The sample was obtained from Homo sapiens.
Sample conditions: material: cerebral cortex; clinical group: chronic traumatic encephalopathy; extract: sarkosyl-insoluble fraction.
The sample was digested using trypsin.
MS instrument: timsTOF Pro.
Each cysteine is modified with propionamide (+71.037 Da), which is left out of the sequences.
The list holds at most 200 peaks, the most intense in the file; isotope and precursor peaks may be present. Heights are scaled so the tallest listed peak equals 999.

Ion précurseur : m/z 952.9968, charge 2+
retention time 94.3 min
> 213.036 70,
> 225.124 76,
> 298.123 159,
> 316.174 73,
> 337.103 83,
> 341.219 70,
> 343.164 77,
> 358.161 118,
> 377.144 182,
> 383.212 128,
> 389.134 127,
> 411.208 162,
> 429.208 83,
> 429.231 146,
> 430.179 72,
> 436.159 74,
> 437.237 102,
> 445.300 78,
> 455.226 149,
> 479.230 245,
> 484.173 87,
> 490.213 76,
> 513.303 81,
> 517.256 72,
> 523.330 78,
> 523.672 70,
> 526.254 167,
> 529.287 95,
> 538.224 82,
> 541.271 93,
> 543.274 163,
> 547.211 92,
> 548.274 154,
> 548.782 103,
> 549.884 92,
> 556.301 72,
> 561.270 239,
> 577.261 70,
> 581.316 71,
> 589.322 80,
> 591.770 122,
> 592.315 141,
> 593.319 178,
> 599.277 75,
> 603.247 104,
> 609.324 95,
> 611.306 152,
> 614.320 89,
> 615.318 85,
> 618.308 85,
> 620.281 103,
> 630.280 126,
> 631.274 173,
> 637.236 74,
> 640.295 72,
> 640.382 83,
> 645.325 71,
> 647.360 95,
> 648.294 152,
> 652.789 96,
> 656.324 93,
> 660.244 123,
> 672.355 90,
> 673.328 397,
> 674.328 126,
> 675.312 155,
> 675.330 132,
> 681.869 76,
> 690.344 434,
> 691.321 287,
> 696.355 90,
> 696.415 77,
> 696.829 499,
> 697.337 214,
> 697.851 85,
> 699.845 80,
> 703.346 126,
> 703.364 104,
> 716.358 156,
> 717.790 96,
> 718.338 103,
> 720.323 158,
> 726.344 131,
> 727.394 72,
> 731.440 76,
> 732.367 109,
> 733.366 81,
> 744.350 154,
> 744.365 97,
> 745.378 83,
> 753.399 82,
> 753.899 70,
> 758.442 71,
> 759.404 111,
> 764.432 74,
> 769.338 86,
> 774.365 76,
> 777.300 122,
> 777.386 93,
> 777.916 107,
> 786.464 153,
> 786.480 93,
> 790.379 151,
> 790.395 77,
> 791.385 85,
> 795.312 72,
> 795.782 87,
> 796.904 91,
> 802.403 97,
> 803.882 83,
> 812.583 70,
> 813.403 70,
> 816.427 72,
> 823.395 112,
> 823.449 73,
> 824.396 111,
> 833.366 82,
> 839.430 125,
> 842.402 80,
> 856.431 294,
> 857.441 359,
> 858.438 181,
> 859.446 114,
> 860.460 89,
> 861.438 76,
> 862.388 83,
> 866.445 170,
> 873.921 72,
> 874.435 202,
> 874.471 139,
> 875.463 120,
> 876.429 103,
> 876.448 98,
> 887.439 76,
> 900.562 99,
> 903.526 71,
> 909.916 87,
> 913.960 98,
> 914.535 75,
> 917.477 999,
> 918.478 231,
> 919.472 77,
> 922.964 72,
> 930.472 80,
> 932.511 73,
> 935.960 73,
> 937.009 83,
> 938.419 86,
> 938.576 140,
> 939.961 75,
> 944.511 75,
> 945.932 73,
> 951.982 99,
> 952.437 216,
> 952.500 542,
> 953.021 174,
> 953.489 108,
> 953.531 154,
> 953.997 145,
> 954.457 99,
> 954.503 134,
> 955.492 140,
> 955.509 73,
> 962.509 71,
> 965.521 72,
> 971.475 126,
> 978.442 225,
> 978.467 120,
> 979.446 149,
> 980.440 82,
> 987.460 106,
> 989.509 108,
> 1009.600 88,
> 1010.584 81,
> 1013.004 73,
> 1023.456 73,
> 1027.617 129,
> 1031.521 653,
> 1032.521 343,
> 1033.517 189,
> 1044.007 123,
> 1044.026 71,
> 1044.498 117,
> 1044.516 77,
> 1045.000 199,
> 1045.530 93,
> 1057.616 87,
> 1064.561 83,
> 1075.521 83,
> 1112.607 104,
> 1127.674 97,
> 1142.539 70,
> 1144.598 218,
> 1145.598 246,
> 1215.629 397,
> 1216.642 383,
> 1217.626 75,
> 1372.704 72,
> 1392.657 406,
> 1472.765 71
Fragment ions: y4 = 479.230; y5 +L = 592.315; y8 +PDI = 917.477; y9 +N = 1031.521; y10 +L = 1144.598; y11 +A = 1215.629; y12(2+) +F = 681.869; b4 = 429.231; b5 +N = 543.274; b6 +F = 690.344; b8 +AL = 874.471; y7-H2O = 802.403; b5-NH3 = 526.254; b6-NH3 = 673.328; b7-NH3 = 744.350; b8-NH3 = 857.441; b9-NH3 = 971.475; IDN internal = 343.164; DNF internal = 377.144; b6-NH3 iso1 = 674.328; b8-NH3 iso1 = 858.438; b8-NH3 iso2 = 859.446; y8 iso1 = 918.478; y9 iso1 = 1032.521; y9 iso2 = 1033.517; y10 iso1 = 1145.598; y11 iso1 = 1216.642
Plausible peptides:
- SLIDNFALNPDILCSAK: confident
Molecular formula: C84H137N21O27S; Explained intensity: 27%; Bonds covered: 8 of 16; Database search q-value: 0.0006; Protein match: Telomere-associated protein RIF1 (RIF1, Q5UIP0); Species: Homo sapiens; Observed mass: 1903.979 Da